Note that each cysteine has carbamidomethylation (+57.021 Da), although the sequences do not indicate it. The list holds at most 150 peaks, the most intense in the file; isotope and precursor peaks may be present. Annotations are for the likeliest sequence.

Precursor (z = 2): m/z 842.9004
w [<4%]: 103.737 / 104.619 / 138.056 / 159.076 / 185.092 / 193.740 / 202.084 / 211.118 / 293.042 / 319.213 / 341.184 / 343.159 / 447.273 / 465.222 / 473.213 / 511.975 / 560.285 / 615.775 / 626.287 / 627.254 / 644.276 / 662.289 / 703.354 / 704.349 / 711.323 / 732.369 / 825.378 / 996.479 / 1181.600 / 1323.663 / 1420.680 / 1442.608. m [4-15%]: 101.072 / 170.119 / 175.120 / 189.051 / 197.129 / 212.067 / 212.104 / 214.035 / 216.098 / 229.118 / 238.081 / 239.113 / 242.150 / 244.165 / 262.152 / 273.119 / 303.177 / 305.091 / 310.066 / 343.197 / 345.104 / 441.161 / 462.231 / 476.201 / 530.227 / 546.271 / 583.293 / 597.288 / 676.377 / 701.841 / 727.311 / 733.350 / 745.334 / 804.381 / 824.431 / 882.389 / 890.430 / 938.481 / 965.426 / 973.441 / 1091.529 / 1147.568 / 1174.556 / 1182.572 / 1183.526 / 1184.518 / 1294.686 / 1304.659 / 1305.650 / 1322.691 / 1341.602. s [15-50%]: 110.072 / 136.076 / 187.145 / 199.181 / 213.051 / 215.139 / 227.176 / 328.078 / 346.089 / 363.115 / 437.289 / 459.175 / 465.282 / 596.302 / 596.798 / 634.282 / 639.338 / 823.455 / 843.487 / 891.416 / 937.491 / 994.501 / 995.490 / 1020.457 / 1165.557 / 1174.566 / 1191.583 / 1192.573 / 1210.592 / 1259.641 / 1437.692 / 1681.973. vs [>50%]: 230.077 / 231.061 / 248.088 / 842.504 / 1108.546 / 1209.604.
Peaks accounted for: b11 1209.604; b10 1108.546; y2 248.088; y2-NH3 231.061; y2-H2O 230.077; a2 199.181; b4 465.282; imm. H 110.072; y3-NH3 346.089; b11-NH3^2+ 596.798; int IT-CO 187.145; b11-H2O^2+ 596.302; b8 937.491; b11-H2O 1191.583; b2 227.176; y3 363.115; a4 437.289; b7 823.455; int IT 215.139; b9 994.501; y4-NH3 459.175; int LD 229.118; int TH 239.113; int PN 212.104; y3-H2O 345.104; b10-NH3 1091.529; int NT 216.098; b6 676.377; int GNT 273.119; int IT-H2O 197.129; a12 1294.686; b10-NH3^2+ 546.271; y4 476.201; b12 1322.691; b4-H2O 447.273; int TH-CO 211.118; int PNFNGN 644.276; a11 1181.600; b13-NH3 1420.680; int LDN 343.159; int PNFN 473.213
Plausible peptides:
1. IITHPNFNGNTLDND, confident, 99%
Mods: none | Chemical formula: C72H109N21O26 | Mass error: +0.6 ppm | Backbone bonds with an ion: 10 of 14 | Organism: Sus scrofa | Precursor neutral mass: 1683.786 Da | Termini: one end was not made by the enzyme | Order not fixed by the main ion series: T3-H4, P5-N6, N14-D15

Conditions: The sample derives from Trypanosoma brucei. The peptides come from proteins digested with trypsin. Instrument = Q Exactive. Multiply charged fragments may be listed at their singly charged m/z, since the data were charge-deconvoluted.